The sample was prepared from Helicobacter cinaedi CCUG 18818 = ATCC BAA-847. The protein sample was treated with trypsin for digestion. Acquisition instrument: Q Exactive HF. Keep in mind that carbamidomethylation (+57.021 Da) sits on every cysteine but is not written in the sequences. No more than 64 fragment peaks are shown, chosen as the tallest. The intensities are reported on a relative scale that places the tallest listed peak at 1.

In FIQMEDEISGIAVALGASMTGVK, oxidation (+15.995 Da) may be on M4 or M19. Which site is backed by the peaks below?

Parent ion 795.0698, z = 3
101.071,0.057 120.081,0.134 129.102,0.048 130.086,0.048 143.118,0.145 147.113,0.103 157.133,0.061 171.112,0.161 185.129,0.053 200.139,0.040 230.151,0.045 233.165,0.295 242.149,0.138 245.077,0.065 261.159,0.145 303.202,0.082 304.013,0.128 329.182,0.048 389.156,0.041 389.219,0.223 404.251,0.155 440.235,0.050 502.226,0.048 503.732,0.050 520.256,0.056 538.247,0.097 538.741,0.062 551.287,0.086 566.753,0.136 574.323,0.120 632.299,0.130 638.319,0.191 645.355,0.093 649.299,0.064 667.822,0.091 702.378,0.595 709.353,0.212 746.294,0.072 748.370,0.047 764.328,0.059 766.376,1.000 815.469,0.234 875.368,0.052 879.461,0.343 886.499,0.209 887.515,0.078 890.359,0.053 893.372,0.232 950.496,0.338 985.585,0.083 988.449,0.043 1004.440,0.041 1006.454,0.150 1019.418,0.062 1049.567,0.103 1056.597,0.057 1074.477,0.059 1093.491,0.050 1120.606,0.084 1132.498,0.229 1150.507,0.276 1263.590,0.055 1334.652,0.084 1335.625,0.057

Modification site M19, peptide FIQMEDEISGIAVALGASM(+15.99)TGVK. The assignment to M19 agrees with y8 at 766.376, y9 at 879.461 and y10 at 950.496, while the assignment to M4 does not.

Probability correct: 99%
Peak identities: 147.113 y1, 303.202 y3, 404.251 y4, 551.287 y5, 638.319 y6, 709.353 y7, 766.376 y8, 879.461 y9, 440.235 y9^2, 950.496 y10, 1049.567 y11, 1120.606 y12, 261.159 b2, 389.219 b3, 520.256 b4, 649.299 b5, 764.328 b6, 893.372 b7, 1006.454 b8, 1093.491 b9, 1150.507 b10, 1263.590 b11, 129.102 y1-18, 130.086 y1-17, 574.323 y6-64, 645.355 y7-64, 702.378 y8-64, 748.370 y8-18, 886.499 y10-64, 875.368 b7-18, 988.449 b8-18, 1132.498 b10-18, 233.165 a2, 143.118 internal GI-28, 157.133 internal IA-28, 171.112 internal GI, 185.129 internal IA, 242.149 internal IQ, 245.077 internal ED, 329.182 internal SGIA, 101.071 imm(Q), 120.081 imm(F)